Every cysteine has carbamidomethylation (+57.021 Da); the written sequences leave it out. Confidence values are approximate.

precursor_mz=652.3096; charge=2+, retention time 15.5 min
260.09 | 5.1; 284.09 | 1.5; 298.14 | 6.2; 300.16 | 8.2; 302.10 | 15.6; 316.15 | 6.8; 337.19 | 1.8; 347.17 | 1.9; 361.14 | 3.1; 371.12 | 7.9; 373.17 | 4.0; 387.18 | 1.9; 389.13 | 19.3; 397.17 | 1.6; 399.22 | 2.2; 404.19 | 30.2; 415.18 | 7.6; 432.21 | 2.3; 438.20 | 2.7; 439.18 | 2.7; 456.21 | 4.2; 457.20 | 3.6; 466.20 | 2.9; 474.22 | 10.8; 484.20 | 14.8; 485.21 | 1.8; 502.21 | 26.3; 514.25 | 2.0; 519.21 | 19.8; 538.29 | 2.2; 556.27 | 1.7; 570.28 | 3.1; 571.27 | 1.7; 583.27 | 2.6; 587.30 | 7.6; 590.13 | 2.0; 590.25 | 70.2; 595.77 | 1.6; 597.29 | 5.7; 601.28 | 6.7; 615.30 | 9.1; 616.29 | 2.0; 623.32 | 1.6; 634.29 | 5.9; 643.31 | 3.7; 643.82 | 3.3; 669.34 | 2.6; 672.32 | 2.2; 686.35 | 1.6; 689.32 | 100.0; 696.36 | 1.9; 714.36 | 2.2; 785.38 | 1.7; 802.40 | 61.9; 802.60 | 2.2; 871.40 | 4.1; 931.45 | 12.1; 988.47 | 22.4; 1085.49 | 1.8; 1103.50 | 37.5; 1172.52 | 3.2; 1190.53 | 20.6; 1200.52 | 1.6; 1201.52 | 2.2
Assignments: 689.32 y7, 590.25 y6, 802.40 y8, 1103.50 y11, 404.19 y4, 502.21 b5, 988.47 y10, 1190.53 y12, 519.21 y5, 389.13 internal-SDGE, 302.10 internal-DGE, 484.20 b5-18, 931.45 y9, 474.22 a5, 615.30 b6, 300.16 internal-GEI, 587.30 a6, 415.18 internal-DGEI, 316.15 b3, 298.14 b3-18, 597.29 b6-18, 260.09 internal-SDG, 373.17 b4, 643.31 precursor-18(2+), 1172.52 y12-18, 714.36 b7, 399.22 internal-GEIV, 696.36 b7-18, 347.17 y3, 1085.49 y11-18, 785.38 y8-17, 595.77 y12(2+), 284.09 internal-DGE-18
Candidates:
1. LSDGEIVADGDGR - 99%
Elemental formula: C52H86N16O23
Theoretical neutral mass: 1302.6052 Da
Intensity explained: 86%
Backbone bonds with an ion: 10 of 12
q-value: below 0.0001
Source protein: ABC transporter, ATP-binding protein (MXAN_4174, Q1D4S4)
Residues: 222-234
Protein's organism: Myxococcus xanthus
Measured neutral mass: 1302.605 Da
Stretches of unproven order: D11-R13

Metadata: The sample analysed here came from Myxococcus xanthus DK 1622. Sample conditions: strain: DK1622 background; material: cells. Digestion: trypsin. Mass spectrometer Orbitrap Exploris 480, fragmentation HCD.